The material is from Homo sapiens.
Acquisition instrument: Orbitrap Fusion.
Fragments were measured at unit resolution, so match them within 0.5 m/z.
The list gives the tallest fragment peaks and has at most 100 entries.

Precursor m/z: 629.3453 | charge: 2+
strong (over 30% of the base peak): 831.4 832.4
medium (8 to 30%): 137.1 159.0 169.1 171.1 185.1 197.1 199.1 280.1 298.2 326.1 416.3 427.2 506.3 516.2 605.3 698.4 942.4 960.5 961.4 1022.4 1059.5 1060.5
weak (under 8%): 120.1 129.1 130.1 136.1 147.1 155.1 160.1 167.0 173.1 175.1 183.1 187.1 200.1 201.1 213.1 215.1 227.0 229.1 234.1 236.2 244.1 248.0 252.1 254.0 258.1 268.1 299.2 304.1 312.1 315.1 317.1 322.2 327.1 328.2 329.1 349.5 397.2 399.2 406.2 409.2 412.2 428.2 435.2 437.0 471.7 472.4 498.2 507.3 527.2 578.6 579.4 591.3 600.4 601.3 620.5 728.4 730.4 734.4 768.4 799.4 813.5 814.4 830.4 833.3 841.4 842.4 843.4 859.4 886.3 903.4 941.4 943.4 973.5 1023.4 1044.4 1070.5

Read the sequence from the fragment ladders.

Given a precursor m/z of 629.3453 and a charge of 2+, the neutral mass equals 1256.676 Da.

y ladder, starting at 19.018 for water plus a proton, read from the C-terminus:
y? 185.1: +166.1 = an unresolved gap
y? 322.2: +137.1 = H
y? 435.2: +113.0 = L/I
y? 506.3: +71.1 = A
y? 605.3: +99.0 = V
y? 831.4: +226.1 = possibly E + P, or L/I + L/I
y? 960.5: +129.1 = E
y? 1059.5: +99.0 = V
Beyond the last y ion, up to the whole peptide (MH+): 198.2 = possibly P + T, or V + V

From a start of one proton (1.007), the b ions read from the N-terminal end:
b2 199.1: +198.1 = possibly P + T, or V + V
b3 298.2: +99.1 = V
b4 427.2: +129.0 = E

The steps fix {198.1}VE{226.1}VALH{166.1}, where a mass stands for residues that they leave open. Any L could be I.

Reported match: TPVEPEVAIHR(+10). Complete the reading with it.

198.1 = TP (calculated 198.100)
226.1 = PE (calculated 226.095)
166.1 = R(+10) (calculated 166.109)
Calculated mass 1256.675 Da; observed 1256.676 Da.

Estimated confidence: 99%
Fragment ions:
831.4 → y7
832.4 → y7 13C
960.5 → y8
298.2 → b3
199.1 → b2
427.2 → b4
1059.5 → y9
171.1 → a2
185.1 → y1
961.4 → y8 13C
416.3 → y7^2+
942.4 → y8-18
1060.5 → y9 13C
280.1 → b3-18
605.3 → y5
506.3 → y4
399.2 → a4
322.2 → y2
813.5 → y7-18
428.2 → b4 13C
409.2 → b4-18
435.2 → y3
304.1 → y2-18
507.3 → y4 13C